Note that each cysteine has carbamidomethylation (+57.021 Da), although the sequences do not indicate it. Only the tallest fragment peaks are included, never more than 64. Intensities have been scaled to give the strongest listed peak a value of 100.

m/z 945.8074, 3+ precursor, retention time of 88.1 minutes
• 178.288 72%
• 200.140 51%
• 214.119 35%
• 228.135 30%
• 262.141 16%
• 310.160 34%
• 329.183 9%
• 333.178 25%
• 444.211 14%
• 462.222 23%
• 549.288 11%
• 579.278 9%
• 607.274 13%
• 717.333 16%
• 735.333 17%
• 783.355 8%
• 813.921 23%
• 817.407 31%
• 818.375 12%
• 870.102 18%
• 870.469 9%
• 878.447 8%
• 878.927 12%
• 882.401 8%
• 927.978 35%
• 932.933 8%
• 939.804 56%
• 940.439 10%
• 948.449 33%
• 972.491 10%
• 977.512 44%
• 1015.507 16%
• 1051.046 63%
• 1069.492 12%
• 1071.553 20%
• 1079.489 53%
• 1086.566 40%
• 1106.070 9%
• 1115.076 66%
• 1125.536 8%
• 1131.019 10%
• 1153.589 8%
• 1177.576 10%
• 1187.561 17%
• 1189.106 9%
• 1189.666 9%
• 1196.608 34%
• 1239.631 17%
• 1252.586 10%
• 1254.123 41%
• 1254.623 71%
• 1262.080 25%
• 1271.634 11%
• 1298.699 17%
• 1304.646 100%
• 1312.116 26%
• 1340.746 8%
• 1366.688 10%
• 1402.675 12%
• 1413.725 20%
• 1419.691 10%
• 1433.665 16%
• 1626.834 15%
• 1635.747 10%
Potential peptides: unidentified
Neutral mass: 2834.400 Da

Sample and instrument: The sample comes from Escherichia coli. Recorded for this sample: fraction: peptide SEC fraction 6. Protease: trypsin. Instrument: Orbitrap Fusion Lumos; fragmentation: HCD.